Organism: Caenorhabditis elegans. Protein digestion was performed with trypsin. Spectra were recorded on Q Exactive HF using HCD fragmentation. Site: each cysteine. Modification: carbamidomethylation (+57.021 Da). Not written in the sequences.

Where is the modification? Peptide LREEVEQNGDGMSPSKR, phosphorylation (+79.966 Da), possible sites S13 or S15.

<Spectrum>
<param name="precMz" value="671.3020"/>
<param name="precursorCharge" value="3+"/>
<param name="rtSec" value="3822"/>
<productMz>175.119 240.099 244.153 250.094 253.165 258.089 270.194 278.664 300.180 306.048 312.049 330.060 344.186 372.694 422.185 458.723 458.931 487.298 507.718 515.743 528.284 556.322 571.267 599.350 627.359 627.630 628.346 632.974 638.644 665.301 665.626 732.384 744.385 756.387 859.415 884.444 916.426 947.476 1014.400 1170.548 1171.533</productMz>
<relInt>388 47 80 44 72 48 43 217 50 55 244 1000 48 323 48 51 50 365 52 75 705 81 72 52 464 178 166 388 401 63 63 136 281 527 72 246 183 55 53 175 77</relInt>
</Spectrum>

The modified residue is S13: LREEVEQNGDGMS(+79.97)PSKR. The signal assigned to y4(2+) at 244.153 and y4 at 487.298 is compatible with S13 and not with S15.

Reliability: very high
Fragment annotation: 175.119 -> y1 | 244.153 -> y4(2+) | 253.165 -> b2-17 | 270.194 -> b2 | 278.664 -> y5-98(2+) | 344.186 -> y6-98(2+) | 372.694 -> y7-98(2+) | 458.723 -> y9-98(2+) | 487.298 -> y4 | 515.743 -> y10-98(2+) | 528.284 -> b4 | 556.322 -> y5-98 | 638.644 -> precursor-98(3+) | 665.301 -> precursor-18(3+) | 665.626 -> precursor-17(3+) | 744.385 -> y7-98 | 756.387 -> b6 | 859.415 -> y8-98 | 884.444 -> b7 | 916.426 -> y9-98 | 1014.400 -> y9 | 1170.548 -> b10